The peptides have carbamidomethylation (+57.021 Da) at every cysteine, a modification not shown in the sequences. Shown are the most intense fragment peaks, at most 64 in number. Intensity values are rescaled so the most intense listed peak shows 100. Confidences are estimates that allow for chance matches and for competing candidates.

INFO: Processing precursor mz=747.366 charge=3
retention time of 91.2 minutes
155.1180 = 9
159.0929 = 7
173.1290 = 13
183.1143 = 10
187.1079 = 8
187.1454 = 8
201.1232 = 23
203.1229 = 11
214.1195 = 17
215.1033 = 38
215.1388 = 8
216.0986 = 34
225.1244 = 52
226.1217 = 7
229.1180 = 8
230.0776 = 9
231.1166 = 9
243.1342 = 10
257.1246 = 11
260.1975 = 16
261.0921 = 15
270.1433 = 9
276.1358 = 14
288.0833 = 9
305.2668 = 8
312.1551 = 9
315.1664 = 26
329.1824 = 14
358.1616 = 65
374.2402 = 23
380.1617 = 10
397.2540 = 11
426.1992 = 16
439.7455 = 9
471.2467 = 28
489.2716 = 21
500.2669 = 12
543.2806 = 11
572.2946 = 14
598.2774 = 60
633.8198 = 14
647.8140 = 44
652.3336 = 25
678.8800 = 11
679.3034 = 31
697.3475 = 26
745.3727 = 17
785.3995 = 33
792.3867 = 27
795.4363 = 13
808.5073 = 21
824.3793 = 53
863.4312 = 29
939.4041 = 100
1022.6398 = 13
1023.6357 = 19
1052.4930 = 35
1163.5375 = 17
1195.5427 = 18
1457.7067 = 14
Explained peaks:
- 260.20: y(2) +LK
- 374.24: y(3) +N
- 489.27: y(4) +D
- 652.33: y(5) +Y
- 824.38: y(7) +GD
- 939.40: y(8) +D
- 1052.49: y(9) +I
- 243.13: b(2) +[Acetyl]-TV
- 358.16: b(3) +D
- 471.25: b(4) +L
- 572.29: b(5) +T
- 785.40: b(7) +NV
- 225.12: b(2)-H2O
- 215.14: a(2)
- 288.08: internal DGD
- 315.17: internal TNV
- 329.18: internal LTN
Call: [Acetyl]-TVDLTNVFQQIDGDYDNLK
P(correct): 99%
Calculated mass: 2239.0645 Da
Intensity explained: 42%
Stretches of unproven order: T1-V2, N6-V7, F8-Q10, G13-D14, L18-K19

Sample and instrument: The peptides result from digestion with trypsin. The experiment used HCD for fragmentation.